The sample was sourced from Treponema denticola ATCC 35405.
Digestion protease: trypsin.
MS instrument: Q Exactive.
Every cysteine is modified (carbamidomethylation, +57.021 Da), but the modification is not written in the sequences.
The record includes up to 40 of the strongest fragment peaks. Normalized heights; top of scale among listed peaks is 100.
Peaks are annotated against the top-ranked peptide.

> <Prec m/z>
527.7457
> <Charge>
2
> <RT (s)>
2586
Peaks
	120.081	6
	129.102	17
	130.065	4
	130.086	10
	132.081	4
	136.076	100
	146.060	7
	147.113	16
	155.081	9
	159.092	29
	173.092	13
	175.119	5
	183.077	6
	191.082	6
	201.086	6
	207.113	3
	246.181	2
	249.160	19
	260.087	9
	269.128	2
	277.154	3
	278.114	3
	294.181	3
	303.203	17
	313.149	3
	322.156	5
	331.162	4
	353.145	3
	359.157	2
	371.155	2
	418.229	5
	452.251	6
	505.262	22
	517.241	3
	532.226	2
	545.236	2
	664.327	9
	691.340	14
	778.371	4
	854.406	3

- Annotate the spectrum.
  y1 at 147.11 | y2 at 246.18 | y3 at 303.20 | y4 at 418.23 | y5 at 505.26 | y6 at 691.34 | y7 at 854.41 | b2 at 201.09 | y1-H2O at 129.10 | y1-NH3 at 130.09 | b2-H2O at 183.08 | a2 at 173.09 | internal-SDG at 260.09 | internal-SDGV at 359.16 | Y immonium at 136.08 | W immonium at 159.09

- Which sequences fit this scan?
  {"EAYWSDGVK": "near certain"}

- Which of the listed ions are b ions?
  b2.

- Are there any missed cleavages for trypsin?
  None were missed.

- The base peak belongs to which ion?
  Peak m/z 136.076 -> Y immonium: the immonium ion of tyrosine.